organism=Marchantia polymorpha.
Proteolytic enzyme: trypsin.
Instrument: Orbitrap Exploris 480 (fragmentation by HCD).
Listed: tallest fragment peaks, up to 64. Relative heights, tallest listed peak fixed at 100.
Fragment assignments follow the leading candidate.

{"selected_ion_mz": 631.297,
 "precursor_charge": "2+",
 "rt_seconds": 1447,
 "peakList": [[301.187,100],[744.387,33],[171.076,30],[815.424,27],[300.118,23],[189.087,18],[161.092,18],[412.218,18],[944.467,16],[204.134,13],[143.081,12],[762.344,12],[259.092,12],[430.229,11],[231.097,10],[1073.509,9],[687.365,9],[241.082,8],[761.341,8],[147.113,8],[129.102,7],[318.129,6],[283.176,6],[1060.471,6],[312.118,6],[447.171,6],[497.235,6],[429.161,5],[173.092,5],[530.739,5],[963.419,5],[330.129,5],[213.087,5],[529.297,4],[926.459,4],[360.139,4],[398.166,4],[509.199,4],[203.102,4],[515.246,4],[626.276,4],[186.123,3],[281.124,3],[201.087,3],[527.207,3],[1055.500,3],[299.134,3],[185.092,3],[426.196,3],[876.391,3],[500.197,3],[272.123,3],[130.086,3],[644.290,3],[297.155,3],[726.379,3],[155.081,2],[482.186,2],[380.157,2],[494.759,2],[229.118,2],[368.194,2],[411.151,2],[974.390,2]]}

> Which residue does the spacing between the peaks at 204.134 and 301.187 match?
Taking the difference yields 97.053, in agreement with proline (P), residue mass 97.053.

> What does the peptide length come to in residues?
Residues: 13.

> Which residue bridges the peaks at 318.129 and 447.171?
Peak-to-peak difference 129.042; matches glutamate (E), residue mass 129.043.

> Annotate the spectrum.
147.113 is y1 +K, 204.134 is y2 +G, 301.187 is y3 +P, 430.229 is y4 +E, 529.297 is y5 +V, 687.365 is y7 +GT, 744.387 is y8 +G, 815.424 is y9 +A, 944.467 is y10 +E, 1073.509 is y11 +E, 189.087 is b2 +ST, 318.129 is b3 +E, 447.171 is b4 +E, 129.102 is y1-H2O, 130.086 is y1-NH3, 186.123 is y2-H2O, 283.176 is y3-H2O, 412.218 is y4-H2O, 726.379 is y8-H2O, 926.459 is y10-H2O, 1055.500 is y11-H2O, 171.076 is b2-H2O, 300.118 is b3-H2O, 429.161 is b4-H2O, 500.197 is b5-H2O, 161.092 is a2, 155.081 is internal-PG, 173.092 is internal-EA-CO, 201.087 is internal-EA, 203.102 is internal-TE-CO, 213.087 is internal-TE-H2O, 229.118 is internal-VE, 231.097 is internal-TE, 241.082 is internal-EE-H2O, 259.092 is internal-EE, 312.118 is internal-EEA-H2O, 330.129 is internal-EEA, 360.139 is internal-TEE

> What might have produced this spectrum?
  STEEAGGTVEPGK [99%]